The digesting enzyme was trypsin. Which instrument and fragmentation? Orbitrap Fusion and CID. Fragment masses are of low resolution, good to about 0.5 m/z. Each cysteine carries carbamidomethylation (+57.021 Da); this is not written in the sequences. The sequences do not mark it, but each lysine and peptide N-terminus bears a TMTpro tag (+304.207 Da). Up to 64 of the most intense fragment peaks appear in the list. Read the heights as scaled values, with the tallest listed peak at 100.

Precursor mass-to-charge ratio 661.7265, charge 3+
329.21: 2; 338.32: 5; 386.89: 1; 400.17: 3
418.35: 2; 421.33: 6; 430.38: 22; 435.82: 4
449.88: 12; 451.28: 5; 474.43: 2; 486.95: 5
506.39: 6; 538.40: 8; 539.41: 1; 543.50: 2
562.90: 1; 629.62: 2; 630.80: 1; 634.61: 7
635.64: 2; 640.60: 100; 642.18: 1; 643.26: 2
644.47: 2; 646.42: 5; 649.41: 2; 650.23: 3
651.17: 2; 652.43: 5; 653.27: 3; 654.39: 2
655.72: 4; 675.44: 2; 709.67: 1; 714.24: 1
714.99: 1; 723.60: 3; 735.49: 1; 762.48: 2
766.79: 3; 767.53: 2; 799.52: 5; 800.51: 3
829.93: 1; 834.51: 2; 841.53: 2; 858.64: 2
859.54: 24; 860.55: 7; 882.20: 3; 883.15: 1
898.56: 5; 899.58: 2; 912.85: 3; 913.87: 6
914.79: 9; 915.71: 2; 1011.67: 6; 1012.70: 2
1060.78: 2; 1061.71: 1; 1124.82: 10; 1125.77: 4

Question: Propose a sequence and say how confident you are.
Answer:
1) LSM(ox)FVLLPSHSK 99%

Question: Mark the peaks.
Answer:
338.32 y3^2
430.38 y5^2
449.88 b5^2
451.28 y1
486.95 y6^2
506.39 b6^2
538.40 y2
539.41 y2+i
652.43 b3
653.27 b3+i
723.60 b10^2
762.48 y4
799.52 b4
800.51 b4+i
859.54 y5
860.55 y5+i
898.56 b5
899.58 b5+i
1011.67 b6
1012.70 b6+i
1124.82 b7
1125.77 b7+i

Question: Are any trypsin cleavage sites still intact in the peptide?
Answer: Count: 0.

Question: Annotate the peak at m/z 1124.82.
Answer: What appears at m/z 1124.82 is b7, namely the first 7 residues (LSMFVLL), charge 1+.